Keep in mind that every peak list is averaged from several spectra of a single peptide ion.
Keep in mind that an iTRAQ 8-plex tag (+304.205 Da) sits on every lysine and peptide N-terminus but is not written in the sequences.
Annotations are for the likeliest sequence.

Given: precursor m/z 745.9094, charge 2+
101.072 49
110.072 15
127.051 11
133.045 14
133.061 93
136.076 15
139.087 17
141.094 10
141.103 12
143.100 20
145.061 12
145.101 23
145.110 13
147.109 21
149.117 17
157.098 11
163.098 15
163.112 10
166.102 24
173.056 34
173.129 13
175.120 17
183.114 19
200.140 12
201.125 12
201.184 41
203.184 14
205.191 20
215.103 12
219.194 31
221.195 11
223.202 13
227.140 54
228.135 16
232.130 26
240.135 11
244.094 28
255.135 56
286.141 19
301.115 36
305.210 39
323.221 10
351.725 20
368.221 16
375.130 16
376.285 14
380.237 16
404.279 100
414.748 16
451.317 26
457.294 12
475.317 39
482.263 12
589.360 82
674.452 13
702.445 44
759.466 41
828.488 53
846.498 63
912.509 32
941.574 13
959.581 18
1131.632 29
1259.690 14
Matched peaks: y1+ = 133.061, y2+ = 232.130, b1+ = 404.279, b2+ = 475.317, b3+ = 589.360, b4+ = 702.445, b5+ = 759.466, b6+ = 846.498, b7+ = 959.581, b9+ = 1131.632, b10+ = 1259.690, y2-NH3+ = 215.103, b6-H2O+ = 828.488, b7-H2O+ = 941.574, a1+ = 376.285, a4+ = 674.452, int LGD = 286.141, int GDQ = 301.115, immonium Q = 101.072, intact tag = 305.210
Leading candidate: VANLGSLGDQVN (very high)
Mods: only the fixed ones | Chemical formula: C56[13C]7H107N18[15N]O22 | Calculated monoisotopic mass: 1489.8043 Da | Share of listed intensity explained: 49% | From protein: Large ribosomal subunit protein bL9 (rplI, P0A7R1) | Protein positions: 9-20 | Taxon: Escherichia coli | Order not shown by the fragments: G8-D9

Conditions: In terms of species, the sample is from Escherichia coli. Peptides were fragmented with HCD.